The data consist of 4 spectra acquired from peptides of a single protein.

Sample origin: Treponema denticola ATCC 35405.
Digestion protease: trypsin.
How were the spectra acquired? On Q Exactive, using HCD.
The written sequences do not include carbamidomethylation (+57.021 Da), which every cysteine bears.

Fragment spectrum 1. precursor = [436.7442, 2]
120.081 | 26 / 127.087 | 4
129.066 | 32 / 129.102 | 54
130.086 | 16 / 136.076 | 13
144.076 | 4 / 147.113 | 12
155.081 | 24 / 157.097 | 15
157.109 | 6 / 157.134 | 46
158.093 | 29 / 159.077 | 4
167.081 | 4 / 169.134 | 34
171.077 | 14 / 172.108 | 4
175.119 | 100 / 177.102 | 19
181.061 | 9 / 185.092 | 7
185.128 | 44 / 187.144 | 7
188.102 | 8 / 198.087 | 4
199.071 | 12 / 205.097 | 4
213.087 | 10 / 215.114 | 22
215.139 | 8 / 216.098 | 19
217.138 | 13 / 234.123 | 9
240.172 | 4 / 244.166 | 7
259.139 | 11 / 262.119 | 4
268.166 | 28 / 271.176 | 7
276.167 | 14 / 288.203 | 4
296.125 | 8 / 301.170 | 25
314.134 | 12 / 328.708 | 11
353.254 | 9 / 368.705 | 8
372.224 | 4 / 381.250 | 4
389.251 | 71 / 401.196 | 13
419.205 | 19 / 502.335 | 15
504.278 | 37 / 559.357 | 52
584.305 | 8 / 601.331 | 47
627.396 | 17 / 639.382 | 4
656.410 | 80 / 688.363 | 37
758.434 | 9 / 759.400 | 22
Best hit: LASPDTIR, probability 0.99
Annotated peaks:
mz,ion
175.119,y1+
288.203,y2+
389.251,y3+
504.278,y4+
601.331,y5+
301.170,y5++
688.363,y6+
759.400,y7+
185.128,b2+
157.109,y1-H2O+
158.093,y1-NH3+
271.176,y2-NH3+
372.224,y3-NH3+
584.305,y5-NH3+
157.134,a2+
244.166,a3+
296.125,internal PDT-H2O
314.134,internal PDT

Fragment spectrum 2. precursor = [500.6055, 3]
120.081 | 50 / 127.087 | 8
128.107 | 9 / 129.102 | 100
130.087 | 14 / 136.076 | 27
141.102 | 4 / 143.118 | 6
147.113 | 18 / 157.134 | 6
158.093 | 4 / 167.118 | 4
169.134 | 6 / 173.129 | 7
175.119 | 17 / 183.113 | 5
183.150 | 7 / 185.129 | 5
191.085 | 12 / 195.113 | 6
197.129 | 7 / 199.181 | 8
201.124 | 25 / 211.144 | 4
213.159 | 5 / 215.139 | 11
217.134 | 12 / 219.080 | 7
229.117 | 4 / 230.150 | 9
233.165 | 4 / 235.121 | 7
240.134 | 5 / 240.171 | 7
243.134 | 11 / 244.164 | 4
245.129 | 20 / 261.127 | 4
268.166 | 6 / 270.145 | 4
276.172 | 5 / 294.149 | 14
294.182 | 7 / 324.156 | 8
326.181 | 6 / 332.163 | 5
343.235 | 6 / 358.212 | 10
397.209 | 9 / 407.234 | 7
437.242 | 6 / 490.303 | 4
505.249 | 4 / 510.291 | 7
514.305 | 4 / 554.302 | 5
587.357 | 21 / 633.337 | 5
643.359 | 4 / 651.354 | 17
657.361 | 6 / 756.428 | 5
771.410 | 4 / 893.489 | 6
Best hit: M(+15.99)ALELFKPFIM(+15.99)K, probability 0.99
Annotated peaks:
mz,ion
147.113,y1+
294.149,y2+
407.234,y3+
554.302,y4+
651.354,y5+
326.181,y5++
219.080,b2+
332.163,b3+
129.102,y1-H2O+
130.087,y1-NH3+
230.150,y2-CH4SO+
343.235,y3-CH4SO+
490.303,y4-CH4SO+
587.357,y5-CH4SO+
294.182,y5-CH4SO++
268.166,b3-CH4SO+
397.209,b4-CH4SO+
510.291,b5-CH4SO+
657.361,b6-CH4SO+
191.085,a2+
358.212,internal PFI
505.249,internal PFIM(+15.99)
120.081,immonium F

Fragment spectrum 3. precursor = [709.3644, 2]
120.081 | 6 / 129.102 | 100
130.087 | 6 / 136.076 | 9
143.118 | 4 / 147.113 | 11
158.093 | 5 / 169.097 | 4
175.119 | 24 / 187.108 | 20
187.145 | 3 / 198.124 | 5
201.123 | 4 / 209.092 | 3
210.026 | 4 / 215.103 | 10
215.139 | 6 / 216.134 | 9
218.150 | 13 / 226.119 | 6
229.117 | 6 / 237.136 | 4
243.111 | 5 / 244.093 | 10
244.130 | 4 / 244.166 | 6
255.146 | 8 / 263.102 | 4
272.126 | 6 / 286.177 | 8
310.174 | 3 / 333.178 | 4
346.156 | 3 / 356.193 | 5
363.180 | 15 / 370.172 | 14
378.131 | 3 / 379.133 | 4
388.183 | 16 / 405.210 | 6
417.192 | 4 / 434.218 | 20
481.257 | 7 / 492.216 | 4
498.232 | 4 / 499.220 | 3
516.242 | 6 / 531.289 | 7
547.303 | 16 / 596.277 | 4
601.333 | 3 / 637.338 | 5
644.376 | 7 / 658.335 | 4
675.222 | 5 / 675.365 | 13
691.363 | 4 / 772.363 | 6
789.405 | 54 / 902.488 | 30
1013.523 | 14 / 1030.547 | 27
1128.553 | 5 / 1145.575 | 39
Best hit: GSKDQINQLAGMR, probability 0.99
Annotated peaks:
mz,ion
175.119,y1+
363.180,y3+
434.218,y4+
547.303,y5+
675.365,y6+
789.405,y7+
902.488,y8+
1030.547,y9+
1145.575,y10+
637.338,y11++
388.183,b4+
516.242,b5+
158.093,y1-NH3+
346.156,y3-NH3+
417.192,y4-NH3+
658.335,y6-NH3+
1013.523,y9-NH3+
1128.553,y10-NH3+
255.146,b3-H2O+
370.172,b4-H2O+
498.232,b5-H2O+
499.220,b5-NH3+
198.124,internal SK-H2O
216.134,internal SK
243.111,internal NQ
244.093,internal DQ
244.130,internal KD
356.193,internal QIN

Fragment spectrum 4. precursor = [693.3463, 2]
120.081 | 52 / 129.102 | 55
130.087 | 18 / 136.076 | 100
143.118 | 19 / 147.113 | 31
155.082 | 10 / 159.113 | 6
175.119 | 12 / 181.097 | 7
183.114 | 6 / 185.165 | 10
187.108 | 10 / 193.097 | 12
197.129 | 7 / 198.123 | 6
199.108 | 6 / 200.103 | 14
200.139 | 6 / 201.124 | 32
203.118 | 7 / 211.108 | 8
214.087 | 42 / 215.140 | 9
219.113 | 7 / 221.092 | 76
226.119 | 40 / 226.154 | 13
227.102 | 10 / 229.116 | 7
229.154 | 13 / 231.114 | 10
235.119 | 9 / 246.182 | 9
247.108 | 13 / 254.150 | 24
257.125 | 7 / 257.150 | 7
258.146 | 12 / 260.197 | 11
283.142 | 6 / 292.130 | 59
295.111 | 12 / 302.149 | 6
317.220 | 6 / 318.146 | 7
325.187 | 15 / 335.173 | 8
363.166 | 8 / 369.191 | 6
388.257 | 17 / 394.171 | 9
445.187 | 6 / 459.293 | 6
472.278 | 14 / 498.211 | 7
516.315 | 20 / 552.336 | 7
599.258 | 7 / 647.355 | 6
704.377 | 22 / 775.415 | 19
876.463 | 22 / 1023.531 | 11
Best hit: YGAAFTAGMGAGAIK, probability 0.99
Annotated peaks:
mz,ion
147.113,y1+
260.197,y2+
388.257,y4+
459.293,y5+
516.315,y6+
647.355,y7+
704.377,y8+
775.415,y9+
876.463,y10+
1023.531,y11+
221.092,b2+
292.130,b3+
363.166,b4+
129.102,y1-H2O+
130.087,y1-NH3+
193.097,a2+
335.173,a4+
200.103,internal GAA
219.113,internal AF
257.125,internal GAGA
120.081,immonium F
136.076,immonium Y

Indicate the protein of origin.
DNA-directed RNA polymerase subunit beta' (rpoC, Q73JJ8).

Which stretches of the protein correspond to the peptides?
LASPDTIR (14-21), YGAAFTAGMGAGAIK (162-176), MALELFKPFIMK (361-372), GSKDQINQLAGMR (701-713).

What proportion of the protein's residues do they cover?
A total of 48 of 1424 residues (3%).